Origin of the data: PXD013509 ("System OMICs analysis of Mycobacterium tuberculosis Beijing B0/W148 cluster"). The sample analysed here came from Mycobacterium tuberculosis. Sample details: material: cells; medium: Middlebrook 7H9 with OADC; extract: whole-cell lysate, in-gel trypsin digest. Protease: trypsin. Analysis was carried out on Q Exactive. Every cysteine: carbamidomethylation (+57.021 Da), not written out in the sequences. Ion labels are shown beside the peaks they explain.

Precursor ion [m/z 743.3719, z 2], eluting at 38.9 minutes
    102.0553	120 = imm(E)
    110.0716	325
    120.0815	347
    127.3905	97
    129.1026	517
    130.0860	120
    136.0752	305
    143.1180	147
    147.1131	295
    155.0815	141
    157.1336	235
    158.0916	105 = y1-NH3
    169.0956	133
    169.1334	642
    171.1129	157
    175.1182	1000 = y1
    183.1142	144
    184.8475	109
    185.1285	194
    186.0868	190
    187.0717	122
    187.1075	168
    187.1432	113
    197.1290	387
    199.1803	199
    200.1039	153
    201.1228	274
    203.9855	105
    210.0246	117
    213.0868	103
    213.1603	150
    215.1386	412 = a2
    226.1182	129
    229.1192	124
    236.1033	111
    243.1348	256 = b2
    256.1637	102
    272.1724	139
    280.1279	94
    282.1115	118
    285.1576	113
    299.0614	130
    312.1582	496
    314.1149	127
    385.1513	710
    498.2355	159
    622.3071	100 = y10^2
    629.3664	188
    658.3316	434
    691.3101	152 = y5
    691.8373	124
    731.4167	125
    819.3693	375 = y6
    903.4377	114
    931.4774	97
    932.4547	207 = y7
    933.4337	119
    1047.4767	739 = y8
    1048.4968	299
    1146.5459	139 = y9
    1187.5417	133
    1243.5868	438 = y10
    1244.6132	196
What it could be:
- IEPVDIQQEMQR 99%
Modified residues: none; Elemental formula: C62H104N18O22S; Calculated monoisotopic mass: 1484.7293 Da; Share of listed intensity explained: 28%; Bond coverage: 7 of 11; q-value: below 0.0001; Species: Mycobacterium tuberculosis